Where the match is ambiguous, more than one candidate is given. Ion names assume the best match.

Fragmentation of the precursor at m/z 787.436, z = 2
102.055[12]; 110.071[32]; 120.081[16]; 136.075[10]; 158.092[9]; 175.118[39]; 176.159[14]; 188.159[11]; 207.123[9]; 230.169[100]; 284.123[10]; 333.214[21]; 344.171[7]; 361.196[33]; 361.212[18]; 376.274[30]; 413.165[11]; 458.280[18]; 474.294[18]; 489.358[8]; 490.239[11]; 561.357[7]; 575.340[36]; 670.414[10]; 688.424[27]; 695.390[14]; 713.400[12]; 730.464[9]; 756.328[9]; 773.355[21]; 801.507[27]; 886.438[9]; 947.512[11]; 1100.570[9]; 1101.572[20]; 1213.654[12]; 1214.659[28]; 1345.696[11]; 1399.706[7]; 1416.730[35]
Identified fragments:
- imm(E), 102.055
- y1-17, 158.092
- y1, 175.118
- tag ion, 230.169
- internal PGE, 284.123
- a1, 333.214
- y2-17, 344.171
- y2, 361.196
- b1, 361.212
- internal PGEE, 413.165
- b2, 474.294
- y3, 490.239
- b3, 575.340
- b4-18, 670.414
- b4, 688.424
- y6-17, 756.328
- y6, 773.355
- b5, 801.507
- y7, 886.438
- y9, 1100.570
- b9, 1213.654
Possible identities:
- (+229.16)-MLTILPGEEWR - 0.99
Modifications: a TMT 6/10/11-plex tag on the N-terminus
Calculated mass: 1572.8537 Da
Explained intensity: 60%
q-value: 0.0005
Precursor neutral mass: 1572.857 Da
Order not shown by the fragments: P6-E8

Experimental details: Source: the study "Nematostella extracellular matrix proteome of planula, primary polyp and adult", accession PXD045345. Sample: Nematostella vectensis. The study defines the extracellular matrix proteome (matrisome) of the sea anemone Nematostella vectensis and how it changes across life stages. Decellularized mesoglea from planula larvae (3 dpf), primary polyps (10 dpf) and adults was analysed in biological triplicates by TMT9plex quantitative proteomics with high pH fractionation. Sample conditions: material: decellularized mesoglea (extracellular matrix). Digestion: trypsin. Mass spectrometer used: Q Exactive.